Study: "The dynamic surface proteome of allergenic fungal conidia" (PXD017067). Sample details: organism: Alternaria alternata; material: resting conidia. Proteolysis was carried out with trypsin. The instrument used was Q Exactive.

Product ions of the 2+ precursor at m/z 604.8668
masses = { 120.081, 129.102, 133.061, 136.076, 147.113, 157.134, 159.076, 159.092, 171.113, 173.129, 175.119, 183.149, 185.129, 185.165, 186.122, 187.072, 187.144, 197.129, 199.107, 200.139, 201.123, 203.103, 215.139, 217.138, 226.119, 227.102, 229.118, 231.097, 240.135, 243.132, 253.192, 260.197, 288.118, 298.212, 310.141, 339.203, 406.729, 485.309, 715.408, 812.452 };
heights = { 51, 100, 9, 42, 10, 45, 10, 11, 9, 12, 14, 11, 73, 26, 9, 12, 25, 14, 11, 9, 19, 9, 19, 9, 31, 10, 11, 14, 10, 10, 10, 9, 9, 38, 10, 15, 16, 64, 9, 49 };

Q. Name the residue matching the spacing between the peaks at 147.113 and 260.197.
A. The residue matching the gap of 113.084 is leucine or isoleucine (L/I), residue mass 113.084.

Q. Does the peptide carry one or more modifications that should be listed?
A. No.

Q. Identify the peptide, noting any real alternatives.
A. AIIVPTEPQLK (99%)

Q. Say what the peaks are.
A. 129.102 -> y1-H2O; 185.129 -> b2; 485.309 -> y4; 812.452 -> y7; 157.134 -> a2; 298.212 -> b3; 406.729 -> y7++; 339.203 -> internal-PQL; 147.113 -> y1; 260.197 -> y2

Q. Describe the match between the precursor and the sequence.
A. The error is +1.2 ppm, given a calculated m/z of 604.8661.

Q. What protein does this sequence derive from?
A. Acetyl-CoA synthetase-like protein (CC77DRAFT_929082, A0A177DX01, Alternaria alternata), residues 598 to 608 (not unique: other genes encoding it, 1).